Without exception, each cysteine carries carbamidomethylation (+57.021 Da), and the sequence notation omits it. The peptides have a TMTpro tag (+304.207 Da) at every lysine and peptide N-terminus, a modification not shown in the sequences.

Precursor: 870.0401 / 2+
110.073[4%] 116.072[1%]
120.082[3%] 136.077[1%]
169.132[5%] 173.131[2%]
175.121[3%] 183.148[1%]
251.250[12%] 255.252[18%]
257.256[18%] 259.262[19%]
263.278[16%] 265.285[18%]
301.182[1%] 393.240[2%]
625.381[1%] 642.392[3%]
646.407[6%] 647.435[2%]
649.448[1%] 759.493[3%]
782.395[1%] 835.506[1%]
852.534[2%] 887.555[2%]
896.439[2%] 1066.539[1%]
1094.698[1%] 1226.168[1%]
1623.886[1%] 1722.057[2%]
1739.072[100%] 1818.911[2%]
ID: LLDLQPLPVSALR, probable, 85%
Formula: C74[13C]7H140N18[15N]2O21
Error: -1.2 ppm
Explained intensity: 47%
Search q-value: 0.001
Precursor neutral mass: 1738.066 Da
Specificity: one end was not made by the enzyme
Explained peaks:
175.121 y1
642.392 y6
646.407 b3
759.493 b4
835.506 y8-NH3
852.534 y8
887.555 b5
1739.072 parent

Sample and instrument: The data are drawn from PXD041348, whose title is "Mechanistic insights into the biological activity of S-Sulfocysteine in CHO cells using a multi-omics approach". Sample: Cricetulus griseus. Recorded for this sample: run type: fraction series; strain: CHO-K1 GS; material: cells; extract: tryptic peptides, high pH reversed-phase fraction; fraction: fraction 4. The protein sample was treated with trypsin for digestion. Data were collected on timsTOF Pro.